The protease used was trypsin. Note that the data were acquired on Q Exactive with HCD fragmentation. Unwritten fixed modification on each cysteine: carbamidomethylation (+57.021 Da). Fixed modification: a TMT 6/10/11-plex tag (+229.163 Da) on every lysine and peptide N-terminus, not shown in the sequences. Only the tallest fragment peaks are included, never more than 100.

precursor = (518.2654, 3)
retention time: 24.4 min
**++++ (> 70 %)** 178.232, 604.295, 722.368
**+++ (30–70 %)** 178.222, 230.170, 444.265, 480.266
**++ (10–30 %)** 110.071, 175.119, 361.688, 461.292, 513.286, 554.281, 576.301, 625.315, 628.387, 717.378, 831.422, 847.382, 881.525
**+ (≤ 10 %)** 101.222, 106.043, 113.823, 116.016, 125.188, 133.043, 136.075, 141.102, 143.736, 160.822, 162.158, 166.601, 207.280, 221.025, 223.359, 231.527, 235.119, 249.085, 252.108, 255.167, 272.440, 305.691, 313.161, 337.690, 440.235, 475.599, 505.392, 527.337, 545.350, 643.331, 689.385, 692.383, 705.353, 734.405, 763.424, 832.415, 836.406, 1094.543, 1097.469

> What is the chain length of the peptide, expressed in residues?
11 amino acid residues.

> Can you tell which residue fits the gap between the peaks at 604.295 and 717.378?
Gap: 113.083 | Match: leucine or isoleucine (L/I) | Residue mass: 113.084

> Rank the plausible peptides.
VDCLNPANHQR - 0.99

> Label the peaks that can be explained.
{"110.071": "H immonium", "133.043": "C(cam) immonium", "175.119": "y1", "230.170": "intact tag", "252.108": "NH internal", "313.161": "y5^2", "361.688": "y6^2", "440.235": "y3", "444.265": "b2", "554.281": "y4", "576.301": "a3", "604.295": "b3", "625.315": "y5", "689.385": "a4", "717.378": "b4", "722.368": "y6", "831.422": "b5", "836.406": "y7"}